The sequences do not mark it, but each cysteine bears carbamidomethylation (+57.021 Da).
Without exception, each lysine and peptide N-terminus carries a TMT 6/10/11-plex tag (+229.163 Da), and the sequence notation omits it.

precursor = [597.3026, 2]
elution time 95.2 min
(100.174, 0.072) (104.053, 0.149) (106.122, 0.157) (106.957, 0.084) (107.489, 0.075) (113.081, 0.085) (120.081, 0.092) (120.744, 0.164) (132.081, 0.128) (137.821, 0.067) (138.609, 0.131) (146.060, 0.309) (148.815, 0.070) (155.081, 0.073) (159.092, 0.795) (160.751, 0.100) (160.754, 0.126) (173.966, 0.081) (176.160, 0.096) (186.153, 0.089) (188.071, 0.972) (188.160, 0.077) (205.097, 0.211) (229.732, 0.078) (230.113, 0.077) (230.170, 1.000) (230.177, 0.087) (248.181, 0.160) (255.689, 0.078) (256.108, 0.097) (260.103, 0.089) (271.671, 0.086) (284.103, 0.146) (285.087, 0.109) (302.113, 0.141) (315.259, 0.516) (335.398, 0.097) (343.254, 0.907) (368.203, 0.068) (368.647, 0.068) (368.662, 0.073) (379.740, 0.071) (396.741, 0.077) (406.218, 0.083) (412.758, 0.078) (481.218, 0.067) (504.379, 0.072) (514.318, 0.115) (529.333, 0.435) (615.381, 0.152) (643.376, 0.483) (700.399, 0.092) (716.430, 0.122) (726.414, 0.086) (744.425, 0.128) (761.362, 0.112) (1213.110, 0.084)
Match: IWNTMNW - 95%
PTMs: only the fixed ones
Elemental formula: C53[13C]4H81N12[15N]O13S
Theoretical neutral mass: 1192.5902 Da
Intensity explained: 50%
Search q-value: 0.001
Source protein: Protein HIRA homolog (Hira, O17468)
Residues: 198-204
Organism: Drosophila melanogaster
Precursor neutral mass: 1192.591 Da
Termini: one end was not made by the enzyme
Residues whose order the peaks leave open: M5-N6
Assignments:
(100.174, 0.072)(?) (104.053, 0.149)(imm M) (106.122, 0.157)(?) (106.957, 0.084)(?) (107.489, 0.075)(?) (113.081, 0.085)(?) (120.081, 0.092)(?) (120.744, 0.164)(?) (132.081, 0.128)(?) (137.821, 0.067)(?) (138.609, 0.131)(?) (146.060, 0.309)(?) (148.815, 0.070)(?) (155.081, 0.073)(?) (159.092, 0.795)(imm W) (160.751, 0.100)(?) (160.754, 0.126)(?) (173.966, 0.081)(?) (176.160, 0.096)(?) (186.153, 0.089)(?) (188.071, 0.972)(?) (188.160, 0.077)(?) (205.097, 0.211)(y1) (229.732, 0.078)(?) (230.113, 0.077)(?) (230.170, 1.000)(tag ion) (230.177, 0.087)(?) (248.181, 0.160)(?) (255.689, 0.078)(?) (256.108, 0.097)(?) (260.103, 0.089)(?) (271.671, 0.086)(?) (284.103, 0.146)(?) (285.087, 0.109)(?) (302.113, 0.141)(y2-NH3) (315.259, 0.516)(a1) (335.398, 0.097)(?) (343.254, 0.907)(b1) (368.203, 0.068)(?) (368.647, 0.068)(?) (368.662, 0.073)(?) (379.740, 0.071)(?) (396.741, 0.077)(?) (406.218, 0.083)(?) (412.758, 0.078)(?) (481.218, 0.067)(?) (504.379, 0.072)(?) (514.318, 0.115)(?) (529.333, 0.435)(b2) (615.381, 0.152)(a3) (643.376, 0.483)(b3) (700.399, 0.092)(?) (716.430, 0.122)(a4) (726.414, 0.086)(b4-H2O) (744.425, 0.128)(b4) (761.362, 0.112)(?) (1213.110, 0.084)(?)

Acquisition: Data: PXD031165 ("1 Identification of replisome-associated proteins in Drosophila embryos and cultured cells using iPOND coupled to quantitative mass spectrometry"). In terms of species, the sample is from Drosophila melanogaster. Conditions of this sample: material: whole embryos; time: 3-5 h after egg laying (post-MZT); extract: iPOND streptavidin pull-down of EdU-labelled nascent chromatin; multiplexed conditions: EdU pulse and thymidine chase replicates. The proteins underwent trypsin digestion. The fragmentation method was HCD.